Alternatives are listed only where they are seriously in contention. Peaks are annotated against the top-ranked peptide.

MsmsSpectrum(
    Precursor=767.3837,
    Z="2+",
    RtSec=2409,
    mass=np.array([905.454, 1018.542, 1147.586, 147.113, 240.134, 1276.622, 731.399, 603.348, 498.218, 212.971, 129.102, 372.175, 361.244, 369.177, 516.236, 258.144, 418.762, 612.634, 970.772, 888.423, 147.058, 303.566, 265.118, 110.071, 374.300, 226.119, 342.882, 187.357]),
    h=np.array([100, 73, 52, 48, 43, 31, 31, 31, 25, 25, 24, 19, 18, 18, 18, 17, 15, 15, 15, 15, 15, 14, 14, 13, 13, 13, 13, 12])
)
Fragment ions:
147.113,y1 +K
361.244,y3 +TI
603.348,y5 +NQ
731.399,y6 +Q
905.454,y7 +C[Propionamide]
1018.542,y8 +L
1147.586,y9 +E
1276.622,y10 +E
258.144,b3 +GSI
516.236,b5 +EE
129.102,y1-H2O
888.423,y7-NH3
240.134,b3-H2O
369.177,b4-H2O
498.218,b5-H2O
372.175,int. IEE
Proposed peptide: GSIEELC[Propionamide]QNQTIK (0.99)
Mods: propionamide on C7 | Matched intensity: 76% | Cleavages seen: 8 of 12 | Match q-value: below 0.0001 | Protein: Long-chain-fatty-acid--CoA ligase (ACSL5, A0AAA9U1A1) | Species: Bos taurus | Precursor neutral mass: 1532.753 Da

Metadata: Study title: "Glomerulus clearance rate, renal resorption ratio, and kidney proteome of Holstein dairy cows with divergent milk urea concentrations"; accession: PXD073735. The biological material was derived from Bos taurus. The sample: strain: German Holstein; material: kidney cortex and medulla; medium: total mixed ration, 15% crude protein. The protease here was trypsin. The instrument used was Q Exactive HF.